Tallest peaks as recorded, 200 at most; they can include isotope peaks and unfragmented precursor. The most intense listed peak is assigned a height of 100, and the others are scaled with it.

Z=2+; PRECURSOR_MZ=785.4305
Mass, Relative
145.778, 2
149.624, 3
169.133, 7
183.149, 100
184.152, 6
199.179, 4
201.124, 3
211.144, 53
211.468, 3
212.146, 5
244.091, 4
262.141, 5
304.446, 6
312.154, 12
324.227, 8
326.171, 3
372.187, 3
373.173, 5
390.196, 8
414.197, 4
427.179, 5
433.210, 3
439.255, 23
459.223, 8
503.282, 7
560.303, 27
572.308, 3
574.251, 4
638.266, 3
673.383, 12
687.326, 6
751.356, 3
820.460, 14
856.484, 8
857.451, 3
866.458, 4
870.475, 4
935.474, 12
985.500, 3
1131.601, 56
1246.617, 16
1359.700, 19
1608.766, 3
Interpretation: PILDPVDFLGLQDK (99%)
Mods: none
Chemical formula: C73H116N16O22
Calculated mass: 1568.8450 Da
Intensity explained: 86%
Backbone bonds with an ion: 10 of 13
Protein: NADPH:adrenodoxin oxidoreductase, mitochondrial (FDXR, P22570)
Position in protein: 252-265
Taxon: Homo sapiens
Measured neutral mass: 1568.846 Da
Ion assignments:
262.141 → y2
390.196 → y3
503.282 → y4
560.303 → y5
673.383 → y6
820.460 → y7
935.474 → y8
1131.601 → y10
1246.617 → y11
1359.700 → y12
211.144 → b2
324.227 → b3
439.255 → b4
372.187 → y3-H2O
373.173 → y3-NH3
183.149 → a2
244.091 → int QD
312.154 → int DPV
326.171 → int LDP
414.197 → int GLQD
427.179 → int DPVD
433.210 → int DFLG
459.223 → int PVDF
572.308 → int PVDFL
184.152 → a2 isotope
212.146 → b2 isotope

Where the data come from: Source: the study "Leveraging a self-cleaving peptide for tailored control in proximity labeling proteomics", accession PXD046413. Taxon: Homo sapiens. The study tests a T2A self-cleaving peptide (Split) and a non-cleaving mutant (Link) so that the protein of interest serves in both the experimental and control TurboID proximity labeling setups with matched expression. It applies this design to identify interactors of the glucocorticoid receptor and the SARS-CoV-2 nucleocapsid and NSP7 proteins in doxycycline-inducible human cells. Sample conditions: material: cells; extract: streptavidin pull-down of biotinylated proteins. The proteins underwent trypsin digestion. The instrument used was Q Exactive HF. Fragments with a clear isotope pattern were recalculated as singly charged ions.